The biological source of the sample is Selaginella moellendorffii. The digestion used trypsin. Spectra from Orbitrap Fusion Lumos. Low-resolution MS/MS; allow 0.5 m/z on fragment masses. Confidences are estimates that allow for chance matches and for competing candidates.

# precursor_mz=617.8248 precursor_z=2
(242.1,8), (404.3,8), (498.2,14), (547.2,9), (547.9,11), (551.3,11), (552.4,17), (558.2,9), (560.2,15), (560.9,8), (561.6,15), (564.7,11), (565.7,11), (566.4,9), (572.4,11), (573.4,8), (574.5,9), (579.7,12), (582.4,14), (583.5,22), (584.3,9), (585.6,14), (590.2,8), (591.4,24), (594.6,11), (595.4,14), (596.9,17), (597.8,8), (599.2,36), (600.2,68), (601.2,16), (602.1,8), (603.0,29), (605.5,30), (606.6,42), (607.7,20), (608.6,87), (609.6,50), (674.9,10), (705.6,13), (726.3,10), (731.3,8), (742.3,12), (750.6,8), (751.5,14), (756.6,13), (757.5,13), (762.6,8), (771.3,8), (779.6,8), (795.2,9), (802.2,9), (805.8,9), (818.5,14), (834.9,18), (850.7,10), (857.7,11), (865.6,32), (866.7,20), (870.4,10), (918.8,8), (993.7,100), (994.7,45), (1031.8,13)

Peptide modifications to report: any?
None.

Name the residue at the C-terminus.
K (lysine).

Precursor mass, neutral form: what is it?
It is 1233.635 Da, since (m/z − 1.00728) × 2 gives that value.

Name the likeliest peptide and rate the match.
- LQQDAQFSIGK	98%

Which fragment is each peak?
242.1 b2; 404.3 y4; 551.3 y5; 608.6 precursor-H2O++; 750.6 y7; 865.6 y8; 866.7 y8 iso1; 993.7 y9; 994.7 y9 iso1

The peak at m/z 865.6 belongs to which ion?
m/z 865.6 is due to y8, that is, the last 8 residues (DAQFSIGK), charge 1+.

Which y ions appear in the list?
y4, y5, y7, y8 and y9.